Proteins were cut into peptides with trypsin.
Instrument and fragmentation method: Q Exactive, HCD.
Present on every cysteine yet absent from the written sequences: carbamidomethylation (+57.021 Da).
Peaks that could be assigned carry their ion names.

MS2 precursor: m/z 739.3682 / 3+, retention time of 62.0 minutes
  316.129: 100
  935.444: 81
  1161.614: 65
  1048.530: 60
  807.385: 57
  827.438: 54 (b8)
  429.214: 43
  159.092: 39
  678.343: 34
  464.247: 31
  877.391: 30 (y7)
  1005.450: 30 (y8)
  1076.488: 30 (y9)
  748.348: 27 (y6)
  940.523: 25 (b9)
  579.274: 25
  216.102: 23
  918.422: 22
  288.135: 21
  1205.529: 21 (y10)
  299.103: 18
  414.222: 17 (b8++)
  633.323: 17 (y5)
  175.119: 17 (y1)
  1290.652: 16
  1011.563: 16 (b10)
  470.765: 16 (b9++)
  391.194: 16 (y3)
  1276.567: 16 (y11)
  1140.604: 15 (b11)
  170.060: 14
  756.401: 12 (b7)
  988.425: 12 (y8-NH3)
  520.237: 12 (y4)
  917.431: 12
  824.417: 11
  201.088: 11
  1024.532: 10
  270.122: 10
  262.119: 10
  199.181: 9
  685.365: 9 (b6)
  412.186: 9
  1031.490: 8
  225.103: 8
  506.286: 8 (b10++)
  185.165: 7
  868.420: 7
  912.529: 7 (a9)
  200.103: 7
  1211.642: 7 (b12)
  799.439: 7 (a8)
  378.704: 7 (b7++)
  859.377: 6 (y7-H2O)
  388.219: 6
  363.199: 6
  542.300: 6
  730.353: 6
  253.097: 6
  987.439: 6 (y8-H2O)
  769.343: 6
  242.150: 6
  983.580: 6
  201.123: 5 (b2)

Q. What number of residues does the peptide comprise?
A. 20 amino acid residues.

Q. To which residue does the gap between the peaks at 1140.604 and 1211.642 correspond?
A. Spacing 71.038 -> alanine (A), residue mass 71.037.

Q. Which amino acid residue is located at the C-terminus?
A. R, arginine.

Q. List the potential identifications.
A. SLREAQAALAEAQEDLESER 0.99

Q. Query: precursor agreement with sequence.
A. A theoretical m/z of 739.3645 puts the error at +5.0 ppm.

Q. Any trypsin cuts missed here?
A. Missed sites: 1, after R3.

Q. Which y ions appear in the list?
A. y1, y3, y4, y5, y6, y7, y8, y9, y10 and y11.